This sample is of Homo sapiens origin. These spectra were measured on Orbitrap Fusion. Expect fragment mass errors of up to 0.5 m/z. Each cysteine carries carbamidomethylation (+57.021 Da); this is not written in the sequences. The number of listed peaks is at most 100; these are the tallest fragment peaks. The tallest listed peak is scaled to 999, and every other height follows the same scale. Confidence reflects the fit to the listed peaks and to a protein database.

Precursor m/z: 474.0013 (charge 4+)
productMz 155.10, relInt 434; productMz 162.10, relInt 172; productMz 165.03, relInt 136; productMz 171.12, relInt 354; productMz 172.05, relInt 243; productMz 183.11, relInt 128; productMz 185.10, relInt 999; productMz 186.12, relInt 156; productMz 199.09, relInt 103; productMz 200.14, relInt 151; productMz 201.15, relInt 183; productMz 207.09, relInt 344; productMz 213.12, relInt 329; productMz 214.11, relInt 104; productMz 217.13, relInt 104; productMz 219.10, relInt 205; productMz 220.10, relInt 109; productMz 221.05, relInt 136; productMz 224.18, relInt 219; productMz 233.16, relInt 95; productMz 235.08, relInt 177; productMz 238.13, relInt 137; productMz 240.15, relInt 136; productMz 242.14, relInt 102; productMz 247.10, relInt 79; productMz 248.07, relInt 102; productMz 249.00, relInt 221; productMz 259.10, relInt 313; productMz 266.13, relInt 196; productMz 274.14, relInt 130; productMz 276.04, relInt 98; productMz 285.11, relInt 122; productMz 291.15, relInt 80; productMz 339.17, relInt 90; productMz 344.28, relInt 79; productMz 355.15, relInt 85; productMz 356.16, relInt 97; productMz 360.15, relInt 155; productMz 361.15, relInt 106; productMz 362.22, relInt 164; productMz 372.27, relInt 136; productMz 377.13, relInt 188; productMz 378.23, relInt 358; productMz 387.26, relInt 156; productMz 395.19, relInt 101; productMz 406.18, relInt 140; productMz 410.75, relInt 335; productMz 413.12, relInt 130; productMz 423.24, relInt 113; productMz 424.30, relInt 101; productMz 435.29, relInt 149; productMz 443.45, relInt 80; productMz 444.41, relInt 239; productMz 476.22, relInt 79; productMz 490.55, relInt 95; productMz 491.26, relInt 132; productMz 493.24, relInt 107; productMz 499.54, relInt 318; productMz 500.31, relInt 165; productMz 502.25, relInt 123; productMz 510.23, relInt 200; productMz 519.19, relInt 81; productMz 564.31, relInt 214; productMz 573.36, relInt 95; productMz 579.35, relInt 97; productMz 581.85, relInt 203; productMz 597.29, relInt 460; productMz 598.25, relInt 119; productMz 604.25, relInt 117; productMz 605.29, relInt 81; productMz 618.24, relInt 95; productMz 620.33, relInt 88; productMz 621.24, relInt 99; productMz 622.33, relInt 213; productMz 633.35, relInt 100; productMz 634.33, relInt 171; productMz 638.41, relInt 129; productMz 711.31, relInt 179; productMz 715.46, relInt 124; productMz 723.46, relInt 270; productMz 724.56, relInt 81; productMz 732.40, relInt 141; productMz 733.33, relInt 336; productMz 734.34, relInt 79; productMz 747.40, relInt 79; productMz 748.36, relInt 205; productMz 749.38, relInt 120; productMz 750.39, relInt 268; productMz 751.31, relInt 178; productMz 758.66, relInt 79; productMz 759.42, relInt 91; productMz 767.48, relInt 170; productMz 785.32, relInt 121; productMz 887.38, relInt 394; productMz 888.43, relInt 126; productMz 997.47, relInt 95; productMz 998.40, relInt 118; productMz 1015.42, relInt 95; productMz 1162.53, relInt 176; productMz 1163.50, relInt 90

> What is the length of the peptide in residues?
16 residues.

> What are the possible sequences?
{"IVFSGNLFQHQEDSK[+8.0142]K[+8.0142]": "confident"}

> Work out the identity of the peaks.
155.10,y1
185.10,a2
213.12,b2
247.10,y4^2
274.14,y2-NH3
291.15,y2
360.15,b3 or y3-H2O
378.23,y3
493.24,y4
581.85,y9^2
604.25,y5-H2O
618.24,b6
622.33,y5
638.41,y10^2
732.40,y6-H2O
733.33,y6-NH3
734.34,y6-NH3 M+1
750.39,y6
767.48,y13^2
887.38,y7
888.43,y7 M+1
1015.42,y8
1162.53,y9
1163.50,y9 M+1

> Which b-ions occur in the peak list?
b2 and b6.

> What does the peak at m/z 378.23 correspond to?
You are looking at y3 at m/z 378.23, which corresponds to the last 3 residues (SKK), charge 1+.